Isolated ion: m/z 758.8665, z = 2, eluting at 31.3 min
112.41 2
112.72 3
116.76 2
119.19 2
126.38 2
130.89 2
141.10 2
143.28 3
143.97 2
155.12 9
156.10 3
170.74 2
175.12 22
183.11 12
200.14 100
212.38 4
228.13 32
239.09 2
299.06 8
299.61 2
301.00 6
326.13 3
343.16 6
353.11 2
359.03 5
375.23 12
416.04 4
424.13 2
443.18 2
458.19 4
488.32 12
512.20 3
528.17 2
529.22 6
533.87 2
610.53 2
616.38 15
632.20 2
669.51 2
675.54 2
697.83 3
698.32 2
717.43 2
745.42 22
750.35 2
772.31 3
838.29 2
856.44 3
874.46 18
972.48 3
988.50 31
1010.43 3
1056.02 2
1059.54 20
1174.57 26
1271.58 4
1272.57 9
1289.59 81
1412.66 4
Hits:
1. NIDDANEEQLK[Lactyl]R (probable, 90%)
Mods: lactylation on K11
Elemental formula: C61H101N19O26
Calculated monoisotopic mass: 1515.7165 Da
Mass error: +1.3 ppm
Intensity explained: 78%
Backbone bonds with an ion: 10 of 11
Measured neutral mass: 1515.718 Da
Fragment matches: y1 at 175.12 | y2 at 375.23 | y3 at 488.32 | y4 at 616.38 | y5 at 745.42 | y6 at 874.46 | y7 at 988.50 | y8 at 1059.54 | y9 at 1174.57 | y10 at 1289.59 | b2 at 228.13 | b3 at 343.16 | b4 at 458.19 | b5 at 529.22 | b7 at 772.31 | y6-H2O at 856.44 | y10-H2O at 1271.58 | y10-NH3 at 1272.57 | b3-NH3 at 326.13 | b5-NH3 at 512.20 | a2 at 200.14 | p-NH3^2+ at 750.35

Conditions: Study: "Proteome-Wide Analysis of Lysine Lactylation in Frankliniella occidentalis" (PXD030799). The biological source of the sample is Frankliniella sp. BIOUG14947-G11. Conditions of this sample: material: whole insect; extract: anti-lactyllysine immunoaffinity enrichment. Peptides were generated by digestion with trypsin. Acquisition: HCD on Q Exactive HF.